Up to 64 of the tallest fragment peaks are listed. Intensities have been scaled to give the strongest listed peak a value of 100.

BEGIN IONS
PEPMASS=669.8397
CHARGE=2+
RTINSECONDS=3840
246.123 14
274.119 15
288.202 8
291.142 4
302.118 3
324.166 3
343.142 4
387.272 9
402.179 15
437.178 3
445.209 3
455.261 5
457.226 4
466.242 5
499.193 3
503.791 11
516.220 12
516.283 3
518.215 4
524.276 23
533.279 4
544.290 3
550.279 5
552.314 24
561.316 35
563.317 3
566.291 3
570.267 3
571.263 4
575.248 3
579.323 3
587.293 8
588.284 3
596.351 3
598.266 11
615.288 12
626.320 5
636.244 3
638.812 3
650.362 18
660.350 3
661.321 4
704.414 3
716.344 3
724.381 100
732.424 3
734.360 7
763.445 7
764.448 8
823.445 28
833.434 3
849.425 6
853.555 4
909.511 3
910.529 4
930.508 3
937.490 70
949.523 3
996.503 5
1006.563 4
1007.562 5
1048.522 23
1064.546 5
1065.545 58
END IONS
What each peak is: 246.123 a2 | 274.119 b2 | 288.202 y2 | 387.272 y3 | 402.179 b3 | 499.193 b4-NH3 | 516.220 b4 | 533.279 y8(2+) | 544.290 y4-NH3 | 561.316 y4 | 587.293 a5 | 598.266 b5-NH3 | 615.288 b5 | 626.320 y9(2+) | 661.321 p-NH3(2+) | 724.381 y5 | 823.445 y6 | 937.490 y7 | 1048.522 y8-NH3 | 1065.545 y8
Matches:
1. SWQNVYC(pam)VLR [99%]
Mods: propionamide on C7
Formula: C60H91N17O16S
Calculated monoisotopic mass: 1337.6550 Da
Explained intensity: 65%
Cleavages seen: 8 of 9
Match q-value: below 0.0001

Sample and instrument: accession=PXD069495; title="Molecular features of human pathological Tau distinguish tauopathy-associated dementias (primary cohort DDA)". The biological material was derived from Homo sapiens. The sample: material: cerebral cortex; clinical group: chronic traumatic encephalopathy; extract: sarkosyl-insoluble fraction. Proteins were digested with trypsin. The peptides were measured on timsTOF Pro.